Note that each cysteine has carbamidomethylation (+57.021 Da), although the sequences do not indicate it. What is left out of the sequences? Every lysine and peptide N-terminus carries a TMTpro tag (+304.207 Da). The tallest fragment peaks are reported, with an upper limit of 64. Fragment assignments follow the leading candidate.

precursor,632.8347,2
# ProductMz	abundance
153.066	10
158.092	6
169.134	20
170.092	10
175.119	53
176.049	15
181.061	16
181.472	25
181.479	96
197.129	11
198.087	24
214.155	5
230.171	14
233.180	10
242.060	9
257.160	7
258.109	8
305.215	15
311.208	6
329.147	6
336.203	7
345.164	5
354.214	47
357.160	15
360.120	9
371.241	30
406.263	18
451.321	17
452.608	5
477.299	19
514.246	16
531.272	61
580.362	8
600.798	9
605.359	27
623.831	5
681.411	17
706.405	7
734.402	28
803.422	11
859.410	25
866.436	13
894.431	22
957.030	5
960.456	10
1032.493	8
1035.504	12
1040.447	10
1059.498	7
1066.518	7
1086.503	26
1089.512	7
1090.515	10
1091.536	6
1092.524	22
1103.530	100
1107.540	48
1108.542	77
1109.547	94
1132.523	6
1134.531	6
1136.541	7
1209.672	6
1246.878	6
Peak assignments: y1 +R (175.119), y3 +PV (371.241), y4 +C (531.272), y7 +AQE (859.410), b1 +T (406.263), b2 +A (477.299), b3 +Q (605.359), b4 +E (734.402), b5 +C (894.431), y1-NH3 (158.092), y2-NH3 (257.160), y3-NH3 (354.214), y4-NH3 (514.246), a4 (706.405), a5 (866.436), p-H2O++ (623.831), int. AQE (329.147), int. CPV (357.160), cleaved tag (305.215)
Potential peptides:
1. TAQECPVR (0.99)
Molecular formula: C46[13C]7H90N14[15N]2O17S | Theoretical neutral mass: 1263.6566 Da | Error: -1.4 ppm | Intensity explained: 33% | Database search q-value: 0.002 | Source protein: Protein WWC2 (Wwc2, Q6NXJ0)

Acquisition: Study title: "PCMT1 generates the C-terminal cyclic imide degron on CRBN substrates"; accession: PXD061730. The study's record names Homo sapiens and Mus musculus. The sample: run type: fraction series; material: hippocampus; tmt channels: wild type and Crbn knockout mice (4 each); fraction: 10. Digested with trypsin. Fragmentation by HCD; spectra measured on Orbitrap Eclipse.